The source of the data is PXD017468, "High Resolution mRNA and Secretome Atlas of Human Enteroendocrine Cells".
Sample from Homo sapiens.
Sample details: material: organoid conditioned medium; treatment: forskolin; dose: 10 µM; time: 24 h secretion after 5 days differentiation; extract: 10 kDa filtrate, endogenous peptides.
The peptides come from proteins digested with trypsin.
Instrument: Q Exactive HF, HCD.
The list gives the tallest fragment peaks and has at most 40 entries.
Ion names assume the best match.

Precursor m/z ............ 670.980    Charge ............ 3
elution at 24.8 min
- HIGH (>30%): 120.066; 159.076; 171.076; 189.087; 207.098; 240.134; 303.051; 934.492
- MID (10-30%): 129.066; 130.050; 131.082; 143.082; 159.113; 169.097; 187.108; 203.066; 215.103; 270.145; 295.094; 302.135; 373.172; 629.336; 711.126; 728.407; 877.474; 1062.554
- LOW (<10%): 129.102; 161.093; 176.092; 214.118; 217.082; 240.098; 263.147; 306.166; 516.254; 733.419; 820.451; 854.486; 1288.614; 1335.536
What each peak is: 120.066 (y1 +T), 207.098 (y2 +S), 306.166 (y3 +V), 733.419 (y7), 820.451 (y8 +S), 877.474 (y9 +G), 934.492 (y10 +G), 1062.554 (y11 +Q), 159.076 (b2 +AS), 373.172 (b4 +VD), 189.087 (y2-H2O), 240.134 (b3-H2O), 131.082 (a2), 159.113 (SV-CO internal), 169.097 (SV-H2O internal), 187.108 (SV internal), 203.066 (DS internal), 215.103 (VD internal), 217.082 (SE internal), 302.135 (SVD internal)
Assignment: ASVDSGSSEEQGGSSRALVST
Confidence: 99%
Runners-up: none in contention
Mods: none
Formula: C78H131N25O37
Share of listed intensity explained: 66%
From protein: Polymeric immunoglobulin receptor (PIGR, P01833)
Position in protein: 623-643
Termini: one end was not made by the enzyme
Order not shown by the fragments: A1-S2, V3-D4, S5-E10, S15-L18